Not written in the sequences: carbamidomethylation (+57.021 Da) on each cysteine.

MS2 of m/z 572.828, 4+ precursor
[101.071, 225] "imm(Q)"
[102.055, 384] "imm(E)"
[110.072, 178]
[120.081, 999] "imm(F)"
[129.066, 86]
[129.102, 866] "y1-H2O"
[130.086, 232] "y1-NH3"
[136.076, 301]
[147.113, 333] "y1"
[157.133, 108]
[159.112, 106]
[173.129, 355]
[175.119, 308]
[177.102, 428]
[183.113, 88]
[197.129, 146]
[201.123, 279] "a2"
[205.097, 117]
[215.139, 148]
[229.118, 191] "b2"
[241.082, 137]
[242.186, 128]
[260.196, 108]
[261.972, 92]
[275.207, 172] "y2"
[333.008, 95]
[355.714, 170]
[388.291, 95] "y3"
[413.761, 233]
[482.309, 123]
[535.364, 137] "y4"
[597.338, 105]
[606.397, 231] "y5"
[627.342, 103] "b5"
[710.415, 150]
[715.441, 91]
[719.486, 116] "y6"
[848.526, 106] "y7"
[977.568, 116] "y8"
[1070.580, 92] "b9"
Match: LDLERKVESLQEEIAFLKK
ID confidence: secure
Modified residues: none
Formula: C103H174N26O32
Share of listed intensity explained: 55%
Backbone bonds with an ion: 11 of 18
Protein: Vimentin (VIM, P08670)
Protein positions: 218-236
Measured neutral mass: 2287.283 Da

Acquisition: Biological source: Homo sapiens. Conditions of this sample: material: peripheral blood mononuclear cells; treatment: inflammatory stimulation; extract: nuclear proteins; method: Q Exactive LC-MS/MS. Proteins were proteolysed with trypsin. Tandem mass spectra were obtained by HCD.